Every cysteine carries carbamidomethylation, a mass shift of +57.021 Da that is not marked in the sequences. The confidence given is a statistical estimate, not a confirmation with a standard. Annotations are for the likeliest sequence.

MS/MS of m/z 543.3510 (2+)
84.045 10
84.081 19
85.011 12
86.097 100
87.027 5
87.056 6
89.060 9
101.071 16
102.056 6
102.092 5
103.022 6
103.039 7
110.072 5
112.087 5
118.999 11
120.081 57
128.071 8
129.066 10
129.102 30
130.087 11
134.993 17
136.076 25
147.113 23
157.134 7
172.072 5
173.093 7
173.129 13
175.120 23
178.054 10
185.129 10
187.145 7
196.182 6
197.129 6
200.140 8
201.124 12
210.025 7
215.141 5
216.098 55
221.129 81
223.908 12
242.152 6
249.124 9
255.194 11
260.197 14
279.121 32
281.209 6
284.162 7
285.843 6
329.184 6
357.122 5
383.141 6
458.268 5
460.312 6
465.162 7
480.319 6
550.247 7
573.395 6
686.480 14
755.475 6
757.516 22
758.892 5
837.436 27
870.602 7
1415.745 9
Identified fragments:
  147.113 y1 +K
  260.197 y2 +L
  460.312 y4 +TV
  573.395 y5 +L
  686.480 y6 +L
  757.516 y7 +A
  870.602 y8 +I
  216.098 b2 +TN
  329.184 b3 +I
  129.102 y1-H2O
  130.087 y1-NH3
  84.081 immonium K-NH3
  86.097 immonium L/I
  87.056 immonium N
Interpretation: TNIALLTVLK
Estimated probability: 99%
Error: +1.7 ppm; Backbone bonds with an ion: 7 of 9; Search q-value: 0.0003; Species: Saccharomyces cerevisiae; Neutral mass: 1084.687 Da; Order not shown by the fragments: T1-N2, T7-V8

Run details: Organisms in this study: Chlamydomonas reinhardtii and Saccharomyces cerevisiae. Sample details: material: cell lysate; medium: full medium with 2% glucose; extract: GFP-Trap co-immunoprecipitation, on-bead tryptic digest. Protease used: trypsin. MS used: Q Exactive HF. Note that fragments of known charge are reported as if singly charged.